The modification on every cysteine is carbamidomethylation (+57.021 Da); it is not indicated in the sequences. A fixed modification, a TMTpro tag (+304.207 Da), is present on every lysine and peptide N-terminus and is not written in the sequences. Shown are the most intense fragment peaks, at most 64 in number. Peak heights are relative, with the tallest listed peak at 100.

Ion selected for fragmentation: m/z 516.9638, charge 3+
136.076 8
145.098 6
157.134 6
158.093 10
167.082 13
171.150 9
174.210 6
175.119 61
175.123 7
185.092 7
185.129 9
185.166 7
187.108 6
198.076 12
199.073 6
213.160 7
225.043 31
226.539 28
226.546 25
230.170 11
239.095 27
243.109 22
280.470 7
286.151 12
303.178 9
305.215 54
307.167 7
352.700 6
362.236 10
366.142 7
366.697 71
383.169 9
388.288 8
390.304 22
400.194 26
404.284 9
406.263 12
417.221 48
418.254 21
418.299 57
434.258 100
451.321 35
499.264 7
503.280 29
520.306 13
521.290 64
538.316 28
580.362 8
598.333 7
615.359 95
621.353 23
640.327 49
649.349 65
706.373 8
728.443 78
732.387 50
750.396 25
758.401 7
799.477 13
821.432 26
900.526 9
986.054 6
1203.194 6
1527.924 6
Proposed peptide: ESQTALVVNQR, 0.99
Calculated monoisotopic mass: 1547.8592 Da; Bond coverage: 9 of 10; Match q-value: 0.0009; Protein's organism: Rattus norvegicus; Order not fixed by the main ion series: none
Fragment assignments: 175.119 y1; 303.178 y2; 417.221 y3; 615.359 y5; 728.443 y6; 799.477 y7; 900.526 y8; 434.258 b1; 521.290 b2; 649.349 b3; 750.396 b4; 821.432 b5; 158.093 y1-NH3; 286.151 y2-NH3; 400.194 y3-NH3; 499.264 y4-NH3; 598.333 y5-NH3; 503.280 b2-H2O; 732.387 b4-H2O; 406.263 a1; 621.353 a3; 157.134 internal AL-CO; 185.129 internal AL; 185.166 internal LV-CO; 213.160 internal LV; 243.109 internal NQ; 305.215 whole tag

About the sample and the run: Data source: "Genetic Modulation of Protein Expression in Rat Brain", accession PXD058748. Species of origin: Rattus norvegicus. Recorded for this sample: material: whole brain. The proteins had been digested by trypsin. Instrument = Orbitrap Fusion; fragmentation = HCD.